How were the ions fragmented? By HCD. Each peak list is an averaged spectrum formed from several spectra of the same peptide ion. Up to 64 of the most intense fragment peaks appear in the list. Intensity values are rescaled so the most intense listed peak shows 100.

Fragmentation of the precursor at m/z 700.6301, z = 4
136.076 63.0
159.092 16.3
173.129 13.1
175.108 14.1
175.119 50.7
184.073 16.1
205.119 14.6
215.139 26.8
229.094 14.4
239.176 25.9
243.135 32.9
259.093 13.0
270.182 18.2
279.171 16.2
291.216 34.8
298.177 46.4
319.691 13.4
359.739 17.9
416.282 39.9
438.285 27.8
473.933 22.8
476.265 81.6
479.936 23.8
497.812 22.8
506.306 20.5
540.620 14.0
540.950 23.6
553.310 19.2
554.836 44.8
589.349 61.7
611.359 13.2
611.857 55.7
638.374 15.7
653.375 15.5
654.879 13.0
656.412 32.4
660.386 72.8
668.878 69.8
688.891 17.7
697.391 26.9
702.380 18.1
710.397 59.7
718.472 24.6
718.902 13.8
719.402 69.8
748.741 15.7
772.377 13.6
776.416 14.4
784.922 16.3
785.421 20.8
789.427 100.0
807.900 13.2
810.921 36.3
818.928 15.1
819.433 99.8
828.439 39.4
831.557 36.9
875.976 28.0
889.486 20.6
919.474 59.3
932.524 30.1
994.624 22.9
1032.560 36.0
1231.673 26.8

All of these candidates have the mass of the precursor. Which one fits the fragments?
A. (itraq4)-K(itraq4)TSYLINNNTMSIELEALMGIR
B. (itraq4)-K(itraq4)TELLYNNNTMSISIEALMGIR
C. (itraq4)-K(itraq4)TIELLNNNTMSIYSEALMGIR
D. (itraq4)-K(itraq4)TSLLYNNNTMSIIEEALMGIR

Result: D, (itraq4)-K(itraq4)TSLLYNNNTMSIIEEALMGIR.

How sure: 99%
Ions assigned: 789.427 [y7]; 819.433 [b12-H2O^2+]; 476.265 [y4]; 660.386 [y6]; 668.878 [b9^2+]; 719.402 [b10^2+]; 136.076 [imm. Y]; 589.349 [y5]; 710.397 [b10-H2O^2+]; 611.857 [b8^2+]; 175.119 [y1]; 554.836 [b7^2+]; 416.282 [b5^2+]; 828.439 [b12^2+]; 831.557 [b5]; 243.135 [internal IE]; 932.524 [b14-H2O^2+]; 875.976 [b13-H2O^2+]; 215.139 [internal IE-CO]; 1231.673 [y11]; 718.472 [b4]; 994.624 [b6]; 497.812 [b6^2+]; 785.421 [b11^2+ isotope]; 359.739 [b4^2+]; 784.922 [b11^2+]; 229.094 [internal NN]; 776.416 [b11-NH3^2+]; 259.093 [internal EE]